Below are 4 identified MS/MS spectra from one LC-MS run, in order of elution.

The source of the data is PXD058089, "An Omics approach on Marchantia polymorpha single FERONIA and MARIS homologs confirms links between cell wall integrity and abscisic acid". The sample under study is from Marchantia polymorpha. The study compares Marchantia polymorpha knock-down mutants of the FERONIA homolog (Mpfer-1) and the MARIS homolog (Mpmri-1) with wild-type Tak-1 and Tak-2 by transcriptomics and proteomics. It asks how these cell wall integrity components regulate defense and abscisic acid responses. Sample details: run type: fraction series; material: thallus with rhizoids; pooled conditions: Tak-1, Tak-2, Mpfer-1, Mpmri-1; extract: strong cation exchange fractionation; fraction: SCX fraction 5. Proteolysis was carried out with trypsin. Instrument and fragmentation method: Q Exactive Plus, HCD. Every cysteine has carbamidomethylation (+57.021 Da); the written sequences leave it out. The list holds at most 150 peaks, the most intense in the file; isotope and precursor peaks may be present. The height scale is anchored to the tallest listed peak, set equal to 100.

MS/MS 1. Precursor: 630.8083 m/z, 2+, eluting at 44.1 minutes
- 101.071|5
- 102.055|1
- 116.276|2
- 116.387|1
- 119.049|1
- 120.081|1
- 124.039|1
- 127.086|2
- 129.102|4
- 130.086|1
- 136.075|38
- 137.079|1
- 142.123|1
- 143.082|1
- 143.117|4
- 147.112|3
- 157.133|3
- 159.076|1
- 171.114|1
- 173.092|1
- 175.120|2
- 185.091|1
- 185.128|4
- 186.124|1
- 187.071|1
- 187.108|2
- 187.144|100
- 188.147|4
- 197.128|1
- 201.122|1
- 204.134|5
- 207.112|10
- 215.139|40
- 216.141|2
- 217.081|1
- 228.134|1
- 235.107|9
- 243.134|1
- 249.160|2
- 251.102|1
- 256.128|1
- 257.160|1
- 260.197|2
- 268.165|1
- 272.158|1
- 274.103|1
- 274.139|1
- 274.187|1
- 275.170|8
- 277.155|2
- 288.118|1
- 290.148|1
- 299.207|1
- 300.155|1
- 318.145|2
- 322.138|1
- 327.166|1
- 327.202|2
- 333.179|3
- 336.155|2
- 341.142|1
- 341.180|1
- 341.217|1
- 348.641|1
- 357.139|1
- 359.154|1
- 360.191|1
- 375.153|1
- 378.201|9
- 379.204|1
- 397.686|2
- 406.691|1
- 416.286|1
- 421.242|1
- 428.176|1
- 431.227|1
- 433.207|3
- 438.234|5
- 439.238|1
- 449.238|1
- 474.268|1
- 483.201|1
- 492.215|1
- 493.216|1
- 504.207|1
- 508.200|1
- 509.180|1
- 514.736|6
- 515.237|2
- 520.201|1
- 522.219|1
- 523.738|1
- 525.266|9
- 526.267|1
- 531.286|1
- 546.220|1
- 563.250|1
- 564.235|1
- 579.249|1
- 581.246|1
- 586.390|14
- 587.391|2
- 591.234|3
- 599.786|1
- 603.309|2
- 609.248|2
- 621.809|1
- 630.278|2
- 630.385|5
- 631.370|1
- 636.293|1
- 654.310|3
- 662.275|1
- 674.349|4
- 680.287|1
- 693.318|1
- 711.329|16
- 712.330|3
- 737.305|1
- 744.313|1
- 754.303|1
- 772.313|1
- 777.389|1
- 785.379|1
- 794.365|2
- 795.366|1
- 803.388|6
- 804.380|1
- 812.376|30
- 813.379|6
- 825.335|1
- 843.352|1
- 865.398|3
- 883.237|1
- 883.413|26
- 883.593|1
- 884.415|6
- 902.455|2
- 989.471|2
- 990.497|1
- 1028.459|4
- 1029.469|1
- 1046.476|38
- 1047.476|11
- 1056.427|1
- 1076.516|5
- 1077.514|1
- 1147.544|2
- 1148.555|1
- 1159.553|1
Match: TLYATGESYAGK, 0.99
Assignments: 187.144 -> a2, 215.139 -> b2, 136.075 -> imm. Y, 1046.476 -> y10, 812.376 -> y8, 883.413 -> y9, 711.329 -> y7, 1047.476 -> y10 M+1, 207.112 -> internal YA-CO, 378.201 -> b3, 525.266 -> y5, 235.107 -> internal YA, 275.170 -> y3, 884.415 -> y9 M+1, 514.736 -> y10-H2O^2+, 813.379 -> y8 M+1, 204.134 -> y2, 438.234 -> y4, 188.147 -> a2 M+1, 129.102 -> y1-H2O, 1028.459 -> y10-H2O, 712.330 -> y7 M+1, 865.398 -> y9-H2O, 654.310 -> y6, 147.112 -> y1, 433.207 -> y9-H2O^2+, 336.155 -> internal YAT, 794.365 -> y8-H2O, 249.160 -> internal LY-CO, 216.141 -> b2 M+1, 187.108 -> y2-NH3, 515.237 -> y10-H2O^2+ M+1, 277.155 -> internal LY, 397.686 -> y8-H2O^2+, 318.145 -> internal YAT-H2O, 130.086 -> y1-NH3, 173.092 -> internal AT, 186.124 -> y2-H2O, 360.191 -> b3-H2O, 406.691 -> y8^2+, 449.238 -> b4, 288.118 -> internal TGE, 375.153 -> internal TGES, 137.079 -> imm. Y M+1, 526.267 -> y5 M+1, 1029.469 -> y10-H2O M+1, 439.238 -> y4 M+1, 102.055 -> imm. E, 431.227 -> b4-H2O, 359.154 -> internal ATGE, 1159.553 -> y11, 322.138 -> internal SYA, 159.076 -> internal TG, 187.071 -> internal GE, 257.160 -> y3-H2O, 274.103 -> internal GES, 795.366 -> y8-H2O M+1, 636.293 -> y6-H2O, 379.204 -> b3 M+1, 523.738 -> y10^2+, 251.102 -> internal SY, 197.128 -> b2-H2O, 693.318 -> y7-H2O, 421.242 -> a4, 217.081 -> internal ES
Probably mixed in: IASSVEAEAEVR, 2+, precursor 630.82. Ions: 175.120 -> y1, 185.128 -> b2, 272.158 -> b3, 274.187 -> y2, 474.268 -> y4, 603.309 -> y5, 674.349 -> y6, 803.388 -> y7, 902.455 -> y8, 1076.516 -> y10

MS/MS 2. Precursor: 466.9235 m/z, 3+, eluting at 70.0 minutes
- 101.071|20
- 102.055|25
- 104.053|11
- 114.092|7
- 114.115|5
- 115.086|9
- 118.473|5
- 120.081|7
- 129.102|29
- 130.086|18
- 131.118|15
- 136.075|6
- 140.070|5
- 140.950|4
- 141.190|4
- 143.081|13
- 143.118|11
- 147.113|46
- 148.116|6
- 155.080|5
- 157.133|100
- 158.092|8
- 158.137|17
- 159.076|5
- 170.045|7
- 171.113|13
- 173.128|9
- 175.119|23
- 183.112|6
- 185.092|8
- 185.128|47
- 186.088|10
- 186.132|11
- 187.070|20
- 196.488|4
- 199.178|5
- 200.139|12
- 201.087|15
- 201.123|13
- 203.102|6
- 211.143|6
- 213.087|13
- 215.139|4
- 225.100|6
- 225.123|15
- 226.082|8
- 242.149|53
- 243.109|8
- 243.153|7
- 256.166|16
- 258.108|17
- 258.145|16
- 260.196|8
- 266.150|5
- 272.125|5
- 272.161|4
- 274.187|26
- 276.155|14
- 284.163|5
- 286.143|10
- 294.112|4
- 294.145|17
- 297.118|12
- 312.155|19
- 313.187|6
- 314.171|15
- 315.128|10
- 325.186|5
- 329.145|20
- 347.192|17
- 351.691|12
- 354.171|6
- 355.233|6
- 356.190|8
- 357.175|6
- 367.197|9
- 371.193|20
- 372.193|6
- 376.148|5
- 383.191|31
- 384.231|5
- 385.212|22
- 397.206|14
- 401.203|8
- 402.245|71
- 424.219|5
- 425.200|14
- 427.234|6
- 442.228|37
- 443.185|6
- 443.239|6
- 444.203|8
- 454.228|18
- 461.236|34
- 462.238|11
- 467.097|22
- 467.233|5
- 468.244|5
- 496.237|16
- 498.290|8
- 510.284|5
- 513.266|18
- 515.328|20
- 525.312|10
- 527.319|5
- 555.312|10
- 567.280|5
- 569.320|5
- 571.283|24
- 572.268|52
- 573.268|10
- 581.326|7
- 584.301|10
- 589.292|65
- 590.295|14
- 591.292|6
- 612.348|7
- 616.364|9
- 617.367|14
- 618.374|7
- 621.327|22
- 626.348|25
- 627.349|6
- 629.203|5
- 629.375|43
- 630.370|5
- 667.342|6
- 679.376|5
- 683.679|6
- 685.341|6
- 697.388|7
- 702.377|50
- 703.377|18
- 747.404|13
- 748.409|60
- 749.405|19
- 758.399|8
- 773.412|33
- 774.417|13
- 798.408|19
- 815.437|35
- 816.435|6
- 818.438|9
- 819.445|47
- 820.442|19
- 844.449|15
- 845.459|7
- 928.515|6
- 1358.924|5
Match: LQEALAALQNAEK, 0.99
Assignments: 589.292 -> y5, 242.149 -> b2, 572.268 -> y5-NH3, 702.377 -> y6, 147.113 -> y1, 442.228 -> b4, 461.236 -> y4, 773.412 -> y7, 129.102 -> y1-H2O, 626.348 -> b6, 102.055 -> imm. E, 571.283 -> y5-H2O, 371.193 -> b3, 101.071 -> imm. Q, 329.145 -> internal QEA, 130.086 -> y1-NH3, 703.377 -> y6 M+1, 347.192 -> y3, 256.166 -> internal ALA, 258.145 -> y2-H2O, 314.171 -> internal EAL, 225.123 -> b2-NH3, 844.449 -> y8, 276.155 -> y2, 425.200 -> b4-NH3, 590.295 -> y5 M+1, 774.417 -> y7 M+1, 297.118 -> internal NAE-H2O, 351.691 -> y6^2+, 462.238 -> y4 M+1, 573.268 -> y5-NH3 M+1, 555.312 -> b5, 315.128 -> internal NAE, 286.143 -> y5-H2O^2+, 356.190 -> internal LQN, 697.388 -> b7, 243.153 -> b2 M+1, 845.459 -> y8 M+1, 313.187 -> internal ALQ, 443.185 -> internal QNAE, 148.116 -> y1 M+1, 627.349 -> b6 M+1, 372.193 -> b3 M+1, 424.219 -> b4-H2O, 527.319 -> a5, 679.376 -> b7-H2O

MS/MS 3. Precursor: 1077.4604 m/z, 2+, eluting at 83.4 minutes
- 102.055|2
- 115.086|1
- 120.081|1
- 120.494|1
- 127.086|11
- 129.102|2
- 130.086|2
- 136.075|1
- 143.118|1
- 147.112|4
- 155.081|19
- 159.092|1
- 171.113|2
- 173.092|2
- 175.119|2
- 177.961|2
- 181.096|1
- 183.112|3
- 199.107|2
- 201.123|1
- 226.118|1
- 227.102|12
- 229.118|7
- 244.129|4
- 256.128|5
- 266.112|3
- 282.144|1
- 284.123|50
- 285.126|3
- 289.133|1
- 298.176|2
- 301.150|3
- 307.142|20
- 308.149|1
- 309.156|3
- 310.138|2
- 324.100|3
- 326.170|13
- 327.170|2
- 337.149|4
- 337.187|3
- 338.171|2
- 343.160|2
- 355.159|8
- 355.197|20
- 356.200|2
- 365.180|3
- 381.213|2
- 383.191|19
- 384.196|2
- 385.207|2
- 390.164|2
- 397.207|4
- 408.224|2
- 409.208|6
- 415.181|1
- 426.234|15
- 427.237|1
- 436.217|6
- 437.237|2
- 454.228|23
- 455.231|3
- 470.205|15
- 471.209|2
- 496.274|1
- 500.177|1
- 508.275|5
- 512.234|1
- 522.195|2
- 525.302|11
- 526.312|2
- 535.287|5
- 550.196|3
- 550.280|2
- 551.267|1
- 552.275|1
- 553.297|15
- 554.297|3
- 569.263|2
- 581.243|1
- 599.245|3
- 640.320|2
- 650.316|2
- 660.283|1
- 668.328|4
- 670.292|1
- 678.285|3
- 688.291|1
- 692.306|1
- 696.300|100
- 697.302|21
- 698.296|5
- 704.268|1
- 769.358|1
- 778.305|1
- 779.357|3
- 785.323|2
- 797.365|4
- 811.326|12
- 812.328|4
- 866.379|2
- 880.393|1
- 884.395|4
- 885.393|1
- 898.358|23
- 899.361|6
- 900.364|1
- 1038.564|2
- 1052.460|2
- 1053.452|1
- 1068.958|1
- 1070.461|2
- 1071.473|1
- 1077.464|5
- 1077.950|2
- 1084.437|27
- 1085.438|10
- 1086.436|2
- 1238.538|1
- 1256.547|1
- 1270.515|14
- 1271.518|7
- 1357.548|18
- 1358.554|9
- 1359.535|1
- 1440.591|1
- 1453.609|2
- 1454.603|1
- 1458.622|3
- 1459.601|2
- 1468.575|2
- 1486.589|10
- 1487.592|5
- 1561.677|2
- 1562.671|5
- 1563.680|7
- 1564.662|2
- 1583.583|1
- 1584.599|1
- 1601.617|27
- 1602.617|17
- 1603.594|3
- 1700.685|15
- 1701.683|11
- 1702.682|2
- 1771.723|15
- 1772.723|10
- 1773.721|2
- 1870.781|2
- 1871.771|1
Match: GPEVAVDESWWSDPEYCK, 0.99
Assignments: 696.300 -> y5, 284.123 -> b3, 1601.617 -> y12, 1084.437 -> y8, 454.228 -> b5, 898.358 -> y7, 697.302 -> y5 M+1, 355.197 -> a4, 307.142 -> y2, 383.191 -> b4, 155.081 -> b2, 1357.548 -> y10, 1602.617 -> y12 M+1, 470.205 -> y3, 1771.723 -> y14, 553.297 -> b6, 426.234 -> a5, 1700.685 -> y13, 1270.515 -> y9, 326.170 -> internal PEV, 227.102 -> internal PE, 811.326 -> y6, 127.086 -> a2, 525.302 -> a6, 1701.683 -> y13 M+1, 1772.723 -> y14 M+1, 1486.589 -> y11, 1085.438 -> y8 M+1, 1358.554 -> y10 M+1, 229.118 -> internal EV, 1271.518 -> y9 M+1, 436.217 -> b5-H2O, 899.361 -> y7 M+1, 1487.592 -> y11 M+1, 535.287 -> b6-H2O, 256.128 -> a3, 147.112 -> y1, 884.395 -> b9, 668.328 -> b7, 397.207 -> internal PEVA, 812.328 -> y6 M+1, 797.365 -> b8, 285.126 -> b3 M+1, 599.245 -> y4, 1458.622 -> b13, 455.231 -> b5 M+1, 550.196 -> internal PEYC, 365.180 -> b4-H2O, 266.112 -> b3-H2O, 678.285 -> y5-H2O, 554.297 -> b6 M+1, 779.357 -> b8-H2O, 324.100 -> internal YC, 1870.781 -> y15, 650.316 -> b7-H2O, 471.209 -> y3 M+1, 199.107 -> internal PE-CO, 327.170 -> internal PEV M+1, 1052.460 -> b10-H2O, 1773.721 -> y14 M+2, 390.164 -> internal PEY, 866.379 -> b9-H2O, 129.102 -> y1-H2O, 130.086 -> y1-NH3, 171.113 -> internal VA, 384.196 -> b4 M+1, 1468.575 -> y11-H2O, 1702.682 -> y13 M+2, 385.207 -> internal VAVD, 356.200 -> a4 M+1, 102.055 -> imm. E, 1086.436 -> y8 M+2, 1871.771 -> y15 M+1, 136.075 -> imm. Y, 415.181 -> internal AVDE, 308.149 -> y2 M+1, 1256.547 -> b11, 427.237 -> a5 M+1, 201.123 -> internal EV-CO, 581.243 -> y4-H2O, 496.274 -> internal PEVAV, 885.393 -> b9 M+1, 159.092 -> imm. W, 289.133 -> y2-H2O, 900.364 -> y7 M+2, 1440.591 -> b13-H2O, 143.118 -> internal VA-CO, 1238.538 -> b11-H2O

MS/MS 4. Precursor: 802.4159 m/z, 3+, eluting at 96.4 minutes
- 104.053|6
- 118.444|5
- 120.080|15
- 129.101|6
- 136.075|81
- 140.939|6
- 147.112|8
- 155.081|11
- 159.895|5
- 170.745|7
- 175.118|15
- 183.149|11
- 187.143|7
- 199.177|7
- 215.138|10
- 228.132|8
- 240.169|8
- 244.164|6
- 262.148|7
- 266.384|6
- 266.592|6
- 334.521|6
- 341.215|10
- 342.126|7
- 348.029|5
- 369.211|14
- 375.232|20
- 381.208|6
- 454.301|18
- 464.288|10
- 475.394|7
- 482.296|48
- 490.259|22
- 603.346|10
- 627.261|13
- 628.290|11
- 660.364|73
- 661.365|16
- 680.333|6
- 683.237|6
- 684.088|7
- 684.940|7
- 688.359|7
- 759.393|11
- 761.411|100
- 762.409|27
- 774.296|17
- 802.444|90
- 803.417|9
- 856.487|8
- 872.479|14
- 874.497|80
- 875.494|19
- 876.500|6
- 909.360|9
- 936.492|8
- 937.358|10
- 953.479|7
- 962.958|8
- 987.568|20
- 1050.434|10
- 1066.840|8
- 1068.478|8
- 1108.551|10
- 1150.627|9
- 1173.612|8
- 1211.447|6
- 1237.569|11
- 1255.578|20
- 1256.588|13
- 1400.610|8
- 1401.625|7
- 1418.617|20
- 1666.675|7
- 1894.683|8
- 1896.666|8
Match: LTGPIPDELGDM[Oxidation]YLLTGLDLSR, 0.99
Assignments: 761.411 -> y7, 136.075 -> imm. Y, 874.497 -> y8, 660.364 -> y6, 482.296 -> b5, 762.409 -> y7 M+1, 490.259 -> y4, 375.232 -> y3, 987.568 -> y9, 1255.578 -> b12, 875.494 -> y8 M+1, 454.301 -> a5, 661.365 -> y6 M+1, 175.118 -> y1, 369.211 -> b4, 1256.588 -> b12 M+1, 627.261 -> internal PDELGD, 1237.569 -> b12-H2O, 155.081 -> internal GP, 1108.551 -> b11, 215.138 -> b2, 341.215 -> a4, 603.346 -> y5, 464.288 -> b5-H2O, 1150.627 -> y10, 856.487 -> y8-H2O, 936.492 -> b9, 342.126 -> internal PDE, 262.148 -> y2, 187.143 -> a2, 244.164 -> a3, 104.053 -> imm. M, 876.500 -> y8 M+2, 381.208 -> y7^2+